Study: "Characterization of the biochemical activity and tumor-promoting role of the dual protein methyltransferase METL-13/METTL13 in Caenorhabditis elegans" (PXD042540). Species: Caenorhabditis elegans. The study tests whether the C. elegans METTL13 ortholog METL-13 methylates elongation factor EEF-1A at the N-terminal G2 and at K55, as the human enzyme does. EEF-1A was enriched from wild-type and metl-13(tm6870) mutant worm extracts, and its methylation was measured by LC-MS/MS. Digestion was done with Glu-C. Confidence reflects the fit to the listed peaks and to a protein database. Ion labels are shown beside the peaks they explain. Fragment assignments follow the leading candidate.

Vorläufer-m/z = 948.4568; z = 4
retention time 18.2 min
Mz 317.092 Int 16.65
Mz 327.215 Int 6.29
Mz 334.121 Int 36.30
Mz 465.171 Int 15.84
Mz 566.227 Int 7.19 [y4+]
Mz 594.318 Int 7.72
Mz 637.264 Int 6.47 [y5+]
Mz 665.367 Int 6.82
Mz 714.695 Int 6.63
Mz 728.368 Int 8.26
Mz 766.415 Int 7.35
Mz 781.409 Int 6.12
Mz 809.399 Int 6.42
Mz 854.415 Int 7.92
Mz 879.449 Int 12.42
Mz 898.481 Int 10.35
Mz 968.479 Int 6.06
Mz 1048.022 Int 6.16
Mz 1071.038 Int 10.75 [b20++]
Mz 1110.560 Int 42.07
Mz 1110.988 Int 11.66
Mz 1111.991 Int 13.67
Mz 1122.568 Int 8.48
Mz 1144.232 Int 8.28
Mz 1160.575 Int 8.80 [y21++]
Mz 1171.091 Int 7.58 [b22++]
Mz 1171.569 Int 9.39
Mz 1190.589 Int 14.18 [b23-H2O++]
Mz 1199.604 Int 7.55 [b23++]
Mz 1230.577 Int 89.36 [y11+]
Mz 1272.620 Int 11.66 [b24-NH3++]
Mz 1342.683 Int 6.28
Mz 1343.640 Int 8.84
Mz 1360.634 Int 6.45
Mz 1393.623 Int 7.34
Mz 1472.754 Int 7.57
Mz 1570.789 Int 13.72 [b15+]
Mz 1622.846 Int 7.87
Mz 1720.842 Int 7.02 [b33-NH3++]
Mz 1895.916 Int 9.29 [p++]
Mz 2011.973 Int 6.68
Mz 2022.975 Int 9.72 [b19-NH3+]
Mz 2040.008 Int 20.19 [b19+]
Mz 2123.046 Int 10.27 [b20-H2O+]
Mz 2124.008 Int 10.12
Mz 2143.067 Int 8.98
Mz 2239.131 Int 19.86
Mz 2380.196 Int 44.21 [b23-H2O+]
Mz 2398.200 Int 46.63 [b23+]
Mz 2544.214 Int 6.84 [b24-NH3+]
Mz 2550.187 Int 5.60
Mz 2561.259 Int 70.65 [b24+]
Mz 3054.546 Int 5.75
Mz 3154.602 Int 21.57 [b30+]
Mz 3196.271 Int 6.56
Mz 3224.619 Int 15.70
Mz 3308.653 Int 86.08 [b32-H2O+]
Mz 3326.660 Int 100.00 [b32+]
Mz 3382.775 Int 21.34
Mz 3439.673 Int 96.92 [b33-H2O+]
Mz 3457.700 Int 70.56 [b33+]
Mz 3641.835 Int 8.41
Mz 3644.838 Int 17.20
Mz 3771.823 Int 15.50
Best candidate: VVKPATMSNNAETQVNQNITVTGYPGDKPVATMWE
Assignment confidence: high
Modifications: none
Explained intensity: 63%
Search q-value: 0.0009
From protein: Glutamyl endopeptidase (sspA, P0C1U8)
Protein's organism: Staphylococcus aureus